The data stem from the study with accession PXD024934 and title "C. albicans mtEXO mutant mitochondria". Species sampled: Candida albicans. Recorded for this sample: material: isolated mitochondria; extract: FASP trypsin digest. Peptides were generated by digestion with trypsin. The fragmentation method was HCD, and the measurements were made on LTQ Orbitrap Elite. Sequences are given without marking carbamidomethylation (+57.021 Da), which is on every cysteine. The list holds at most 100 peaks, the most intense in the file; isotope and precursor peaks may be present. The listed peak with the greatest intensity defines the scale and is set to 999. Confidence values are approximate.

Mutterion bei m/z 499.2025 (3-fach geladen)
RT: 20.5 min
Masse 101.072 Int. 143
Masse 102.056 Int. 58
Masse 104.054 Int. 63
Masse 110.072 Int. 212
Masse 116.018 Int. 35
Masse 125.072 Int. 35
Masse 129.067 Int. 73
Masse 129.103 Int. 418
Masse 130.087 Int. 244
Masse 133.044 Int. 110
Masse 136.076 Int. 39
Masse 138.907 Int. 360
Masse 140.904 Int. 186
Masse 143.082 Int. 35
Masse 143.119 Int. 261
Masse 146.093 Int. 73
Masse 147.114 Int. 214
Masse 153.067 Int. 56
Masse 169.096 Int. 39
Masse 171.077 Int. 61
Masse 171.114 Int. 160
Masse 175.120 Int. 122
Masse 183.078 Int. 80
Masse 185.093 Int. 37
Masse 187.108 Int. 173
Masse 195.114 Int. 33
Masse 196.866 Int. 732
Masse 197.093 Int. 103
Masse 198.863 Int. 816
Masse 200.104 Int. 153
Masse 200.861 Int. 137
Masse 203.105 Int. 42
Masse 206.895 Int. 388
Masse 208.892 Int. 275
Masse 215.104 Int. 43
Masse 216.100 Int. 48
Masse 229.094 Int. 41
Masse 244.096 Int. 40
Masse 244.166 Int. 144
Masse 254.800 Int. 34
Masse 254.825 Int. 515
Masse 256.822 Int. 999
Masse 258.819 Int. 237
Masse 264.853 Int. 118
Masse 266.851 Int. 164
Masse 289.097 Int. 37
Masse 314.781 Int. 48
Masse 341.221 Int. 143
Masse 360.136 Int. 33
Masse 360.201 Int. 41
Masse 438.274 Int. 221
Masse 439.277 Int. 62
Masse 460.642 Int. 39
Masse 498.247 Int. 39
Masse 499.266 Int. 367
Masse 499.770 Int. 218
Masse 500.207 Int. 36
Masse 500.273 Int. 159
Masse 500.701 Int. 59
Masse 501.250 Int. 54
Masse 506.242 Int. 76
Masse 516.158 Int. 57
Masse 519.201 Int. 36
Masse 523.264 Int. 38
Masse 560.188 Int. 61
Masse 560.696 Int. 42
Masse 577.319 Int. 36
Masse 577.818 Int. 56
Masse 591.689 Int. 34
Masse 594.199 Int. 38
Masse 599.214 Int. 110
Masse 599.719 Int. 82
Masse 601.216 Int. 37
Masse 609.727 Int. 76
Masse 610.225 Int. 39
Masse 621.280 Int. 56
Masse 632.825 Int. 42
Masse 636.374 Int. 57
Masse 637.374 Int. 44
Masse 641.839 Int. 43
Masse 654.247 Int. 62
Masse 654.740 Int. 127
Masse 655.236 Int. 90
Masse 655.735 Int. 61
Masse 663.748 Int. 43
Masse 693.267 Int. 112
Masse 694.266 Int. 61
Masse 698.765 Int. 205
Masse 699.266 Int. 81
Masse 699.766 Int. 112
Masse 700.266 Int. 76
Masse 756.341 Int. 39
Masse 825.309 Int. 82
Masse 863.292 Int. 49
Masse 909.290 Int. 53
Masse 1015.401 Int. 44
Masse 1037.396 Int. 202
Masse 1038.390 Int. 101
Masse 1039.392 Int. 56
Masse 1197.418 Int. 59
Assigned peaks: 147.11 [y1 +K], 506.24 [y5], 1037.40 [y9], 519.20 [y9²⁺], 1197.42 [y10 +C], 599.21 [y10²⁺], 698.77 [y12²⁺ +AQ], 171.11 [b2 +VA], 693.27 [b6], 609.73 [b11²⁺], 129.10 [y1-H2O], 130.09 [y1-NH3], 654.25 [y11-H2O²⁺], 654.74 [y11-NH3²⁺], 601.22 [b11-NH3²⁺], 143.12 [a2], 229.09 [GNG internal], 360.14 [AQC internal], 101.07 [immonium Q], 104.05 [immonium M], 110.07 [immonium H], 133.04 [immonium C(cam)], 599.72 [y10²⁺ isotope], 610.23 [b11²⁺ isotope], 655.24 [y11-NH3²⁺ isotope], 655.74 [y11-NH3²⁺ 2nd isotope], 694.27 [b6 isotope], 699.27 [y12²⁺ isotope], 699.77 [y12²⁺ 2nd isotope], 700.27 [y12²⁺ 3rd isotope]
Likeliest peptide: VAQCPDCHGNGMK plus a sodium ion in place of a proton (+21.982 Da), site not determined (90%)
Source protein: Type I HSP40 co-chaperone (YDJ1, A0A1D8PSQ3) | Protein positions: 151-163 | Taxon: Candida albicans | Neutral mass: 1494.586 Da